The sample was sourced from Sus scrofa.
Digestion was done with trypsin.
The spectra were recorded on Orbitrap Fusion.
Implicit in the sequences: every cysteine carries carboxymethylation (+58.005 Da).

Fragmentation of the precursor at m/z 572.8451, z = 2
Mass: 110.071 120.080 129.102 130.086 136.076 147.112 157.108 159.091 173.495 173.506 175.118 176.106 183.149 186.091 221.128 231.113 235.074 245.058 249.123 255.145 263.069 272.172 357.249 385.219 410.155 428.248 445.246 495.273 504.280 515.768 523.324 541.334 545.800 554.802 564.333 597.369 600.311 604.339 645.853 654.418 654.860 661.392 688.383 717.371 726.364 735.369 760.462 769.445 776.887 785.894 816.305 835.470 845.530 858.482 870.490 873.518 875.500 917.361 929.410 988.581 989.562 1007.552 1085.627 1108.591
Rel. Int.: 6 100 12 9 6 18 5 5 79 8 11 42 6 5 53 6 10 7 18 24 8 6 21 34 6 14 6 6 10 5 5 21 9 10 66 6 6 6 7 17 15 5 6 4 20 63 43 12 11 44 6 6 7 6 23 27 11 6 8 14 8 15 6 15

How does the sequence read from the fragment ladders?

The precursor has m/z 572.8451 and charge 2+, which gives a neutral mass of 1143.676 Da.

y-ion ladder, read starting at the C-terminus, from H2O plus a proton (19.018):
y1 175.118: +156.100 = R
y2 272.172: +97.054 = P
y(n) 661.392: +389.220 = a stretch that the mass alone does not identify
y(n) 760.462: +99.070 = V
y(n) 875.500: +115.038 = D
y(n) 988.581: +113.081 = L/I
Gap from the last y ion to MH+: 156.10 = R

b series, N-terminal end first, starting from the mass of a proton (1.007):
b(n) 385.219: +384.212 = a stretch that the mass alone does not identify
b(n) 597.369: +212.150 = perhaps L/I + V (order unknown)
b(n) 873.518: +276.149 = perhaps L/I + Y (order unknown)
Remainder from the last b ion to MH+ minus water: 253.15 = perhaps P + R (order unknown)

Across the two ladders, b 597.369 to the complement of y 661.392: 113.07 = L/I

These steps get as far as RLDVL(276.149 Da)PR, leaving the gaps open. Leu and Ile weigh the same, so both are written L.

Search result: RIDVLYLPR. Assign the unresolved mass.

276.149: YL, 276.147 by calculation
Peptide mass: 1143.676 Da (calculated).

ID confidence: very strong
Fragment matches:
564.333,precursor-NH3^2
760.462,y6
385.219,b3
873.518,b7
255.145,y2-NH3
988.581,y8
175.118,y1
875.500,y7
272.172,y2
858.482,y7-NH3
136.076,imm Y
597.369,b5
157.108,y1-H2O
661.392,y5
Likely also present: FTCTVTHTDLPSPLK [z=3] - y1 147.112, b2 249.123, y3 357.249, y5 541.334, y6 654.418, y7 769.445, y8 870.490, y9 1007.552, y10 1108.591